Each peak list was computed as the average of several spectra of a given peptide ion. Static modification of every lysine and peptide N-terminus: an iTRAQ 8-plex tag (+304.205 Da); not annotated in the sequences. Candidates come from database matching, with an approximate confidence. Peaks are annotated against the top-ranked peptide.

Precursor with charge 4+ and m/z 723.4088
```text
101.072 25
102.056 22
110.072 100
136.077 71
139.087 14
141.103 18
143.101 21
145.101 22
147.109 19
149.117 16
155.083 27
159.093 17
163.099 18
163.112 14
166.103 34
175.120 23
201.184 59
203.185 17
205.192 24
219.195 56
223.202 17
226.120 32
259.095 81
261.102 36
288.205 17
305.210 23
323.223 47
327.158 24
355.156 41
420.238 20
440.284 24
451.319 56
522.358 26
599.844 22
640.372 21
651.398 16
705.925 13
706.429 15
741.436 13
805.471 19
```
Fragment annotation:
mz,ion
451.32,y1+
522.36,y2+
651.40,y3+
420.24,b1+
599.84,b8++
705.93,b10++
741.44,b11++
805.47,b12++
640.37,b9-H2O++
226.12,internal PGA
101.07,imm Q
102.06,imm E
110.07,imm H
136.08,imm Y
305.21,tag ion
706.43,b10++ isotope
Proposed peptides:
#1 DISVQLHTVIAQYPGAELEAK: 0.90
Elemental formula: C116[13C]14H212N32[15N]2O39
Calculated mass: 2889.6061 Da
Matched intensity: 42%
Backbone bonds with an ion: 8 of 20
Taxon: Escherichia coli

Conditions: Sample: Escherichia coli. Acquired with HCD fragmentation.